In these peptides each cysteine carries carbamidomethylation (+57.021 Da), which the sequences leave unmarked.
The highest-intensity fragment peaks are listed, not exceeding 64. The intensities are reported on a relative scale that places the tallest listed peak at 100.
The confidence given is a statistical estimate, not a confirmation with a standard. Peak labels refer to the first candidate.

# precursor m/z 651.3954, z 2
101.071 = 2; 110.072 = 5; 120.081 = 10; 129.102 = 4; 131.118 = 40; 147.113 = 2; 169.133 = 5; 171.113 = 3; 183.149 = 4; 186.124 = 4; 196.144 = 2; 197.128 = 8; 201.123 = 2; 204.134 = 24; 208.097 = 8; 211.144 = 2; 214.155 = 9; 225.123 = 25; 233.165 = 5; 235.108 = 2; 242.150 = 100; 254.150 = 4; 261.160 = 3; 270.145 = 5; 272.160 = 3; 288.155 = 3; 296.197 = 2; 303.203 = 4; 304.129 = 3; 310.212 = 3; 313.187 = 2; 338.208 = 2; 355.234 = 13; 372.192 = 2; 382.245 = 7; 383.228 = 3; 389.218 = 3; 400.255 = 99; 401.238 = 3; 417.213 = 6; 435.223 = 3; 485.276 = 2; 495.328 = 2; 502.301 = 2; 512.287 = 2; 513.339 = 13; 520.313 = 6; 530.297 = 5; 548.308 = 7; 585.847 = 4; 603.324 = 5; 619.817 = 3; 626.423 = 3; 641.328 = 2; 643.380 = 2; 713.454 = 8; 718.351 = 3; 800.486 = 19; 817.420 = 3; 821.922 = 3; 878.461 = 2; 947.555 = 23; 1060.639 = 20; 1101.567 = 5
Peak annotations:
- y1, 147.113
- y2, 204.134
- y3, 303.203
- y4, 400.255
- y5, 513.339
- y6, 626.423
- y7, 713.454
- y8, 800.486
- y9, 947.555
- y10, 1060.639
- b2, 242.150
- b3, 355.234
- b4, 502.301
- y1-H2O, 129.102
- y2-H2O, 186.124
- y4-H2O, 382.245
- y4-NH3, 383.228
- y11-H2O 2+, 585.847
- b2-NH3, 225.123
- b3-NH3, 338.208
- b4-NH3, 485.276
- a2, 214.155
- internal PV-CO, 169.133
- internal LP-CO, 183.149
- internal PV, 197.128
- internal SL, 201.123
- internal LP, 211.144
- internal IF-CO, 233.165
- internal FS, 235.108
- internal PVG, 254.150
- internal IF, 261.160
- internal SSL-H2O, 270.145
- internal SSL, 288.155
- internal LPV, 310.212
- internal QIF, 389.218
- internal SSLL, 401.238
- internal IFSS, 435.223
- imm(Q), 101.071
- imm(F), 120.081
Candidate: LQIFSSLLPVGK, probability 99%
Modified residues: none
Elemental formula: C62H104N14O16
Error: +0.6 ppm
Bonds covered: 10 of 11
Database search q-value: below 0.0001
Protein match: GDH/6PGL endoplasmic bifunctional protein (h6pd, A0A8P4G5N0)
Position in protein: 299-310
Taxon: Dicentrarchus labrax

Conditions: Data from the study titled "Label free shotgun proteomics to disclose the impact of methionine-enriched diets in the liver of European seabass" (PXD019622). Species of origin: Dicentrarchus labrax. The enzyme used for digestion was trypsin. Instrument = Q Exactive.